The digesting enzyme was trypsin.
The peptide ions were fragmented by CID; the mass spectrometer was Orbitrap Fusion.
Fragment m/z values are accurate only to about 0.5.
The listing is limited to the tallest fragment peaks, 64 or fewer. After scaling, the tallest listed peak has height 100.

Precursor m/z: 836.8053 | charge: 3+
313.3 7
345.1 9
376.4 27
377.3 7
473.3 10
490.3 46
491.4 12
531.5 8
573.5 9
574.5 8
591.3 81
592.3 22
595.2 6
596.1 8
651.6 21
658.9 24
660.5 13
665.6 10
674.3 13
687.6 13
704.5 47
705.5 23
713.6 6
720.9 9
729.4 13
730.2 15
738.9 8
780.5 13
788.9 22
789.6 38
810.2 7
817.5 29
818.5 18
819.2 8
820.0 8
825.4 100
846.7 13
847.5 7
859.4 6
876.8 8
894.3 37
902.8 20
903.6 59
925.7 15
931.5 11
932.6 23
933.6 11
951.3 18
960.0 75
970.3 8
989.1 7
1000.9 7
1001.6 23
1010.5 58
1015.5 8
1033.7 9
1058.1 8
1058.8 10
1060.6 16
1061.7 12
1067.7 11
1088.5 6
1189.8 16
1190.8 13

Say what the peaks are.
mz,ion
376.4,y1+ +K(+229.16)
490.3,y2+ +N
932.6,y6+
1033.7,y7+ +T
660.5,y10++ +GTQ
931.5,b6+
1060.6,b7+ +E
1189.8,b8+ +E
674.3,b10++ +GT
788.9,b12++ +QT
1010.5,b16++
473.3,y2-NH3+
1015.5,y7-H2O+
729.4,b11-H2O++
1000.9,b16-H2O++
1058.1,b17-H2O++
573.5,b3-H2O+ or y3-H2O+
591.3,y3+ or b3+
704.5,y4+ or b4+
817.5,y5+ or b5+
846.7,b13++ or y13++
894.3,b14-H2O++ or y14-H2O++
960.0,y15++ or b15++
377.3,y1+ isotope
491.4,y2+ isotope
933.6,y6+ isotope
1061.7,b7+ isotope
1190.8,b8+ isotope

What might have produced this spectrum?
* (+229.16)-ITFLLNEEGTQTDLLTNK(+229.16) 0.99

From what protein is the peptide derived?
WWE domain-containing protein (PAPYR_2623, A0ABQ8UWL8), residues 46 to 63.

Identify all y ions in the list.
y1, y2, y6, y7 and y10.

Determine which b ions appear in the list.
b6, b7, b8, b10, b12 and b16.

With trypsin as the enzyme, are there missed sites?
None present.